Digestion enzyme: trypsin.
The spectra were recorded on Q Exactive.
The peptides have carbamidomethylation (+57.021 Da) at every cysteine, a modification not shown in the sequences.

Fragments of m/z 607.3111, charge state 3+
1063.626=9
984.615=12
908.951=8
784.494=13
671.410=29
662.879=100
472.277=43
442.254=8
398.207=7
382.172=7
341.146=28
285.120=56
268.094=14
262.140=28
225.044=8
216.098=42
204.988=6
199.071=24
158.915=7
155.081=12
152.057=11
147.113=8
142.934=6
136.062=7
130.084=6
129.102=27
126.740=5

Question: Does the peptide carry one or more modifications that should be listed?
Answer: Yes, specifically phosphorylation on S3.

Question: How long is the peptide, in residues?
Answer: The peptide is 17 residues long.

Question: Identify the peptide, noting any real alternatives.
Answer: SQS[Phospho]LPGADSLLAKPIDK
How sure: 99%
Competing matches: nothing close

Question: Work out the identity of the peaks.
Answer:
147.113,y1+
262.140,y2+
472.277,y4+
671.410,y6+
784.494,y7+
984.615,y9+
662.879,y13++
216.098,b2+
129.102,y1-H2O+
130.084,y1-NH3+
199.071,b2-NH3+
285.120,b3-H3PO4+
398.207,b4-H3PO4+
155.081,internal-PG
341.146,internal-PGAD

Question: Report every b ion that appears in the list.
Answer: b2.

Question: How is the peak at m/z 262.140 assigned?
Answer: Ion: y2+. m/z: 262.140. Corresponds to the last 2 residues (DK), charge 1+.